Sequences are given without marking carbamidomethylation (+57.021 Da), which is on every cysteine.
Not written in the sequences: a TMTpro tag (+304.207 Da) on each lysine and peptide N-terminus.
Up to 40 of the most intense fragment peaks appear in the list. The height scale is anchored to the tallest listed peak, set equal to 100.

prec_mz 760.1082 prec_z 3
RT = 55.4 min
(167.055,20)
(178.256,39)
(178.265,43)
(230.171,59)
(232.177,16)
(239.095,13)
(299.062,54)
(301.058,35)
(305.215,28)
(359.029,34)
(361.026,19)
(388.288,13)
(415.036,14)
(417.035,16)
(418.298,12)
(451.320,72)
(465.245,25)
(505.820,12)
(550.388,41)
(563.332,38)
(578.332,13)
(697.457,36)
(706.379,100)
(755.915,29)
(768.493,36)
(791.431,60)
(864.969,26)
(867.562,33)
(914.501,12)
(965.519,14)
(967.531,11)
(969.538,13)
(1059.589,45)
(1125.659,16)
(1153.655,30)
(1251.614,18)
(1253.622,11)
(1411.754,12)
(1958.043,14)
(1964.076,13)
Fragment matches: intact tag 305.22; y1 451.32; b1 465.25; b3 2+ 505.82; y2 550.39; b4 2+ 563.33; b2 578.33; y3 697.46; b8 2+ 706.38; b9 2+ 755.92; y4 768.49; b10 2+ 791.43; b11 2+ 864.97; y5 867.56; b12 2+ 914.50; b4 1125.66; y9 1153.66; b8 1411.75
Ranking:
1. CLKDGGGDVAFVK	99%
Chemical formula: C83[13C]21H171N19[15N]6O28S
Theoretical neutral mass: 2277.2973 Da
Share of listed intensity explained: 54%
Cleavages seen: 9 of 12
Stretches of unproven order: G5-D8

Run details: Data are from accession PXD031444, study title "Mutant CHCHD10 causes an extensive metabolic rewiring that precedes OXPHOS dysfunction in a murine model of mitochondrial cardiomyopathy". Sample from Mus musculus. Experimental condition: material: heart. The protein sample was treated with trypsin for digestion. Instrument used: Orbitrap Fusion Lumos. Fragmentation used: HCD.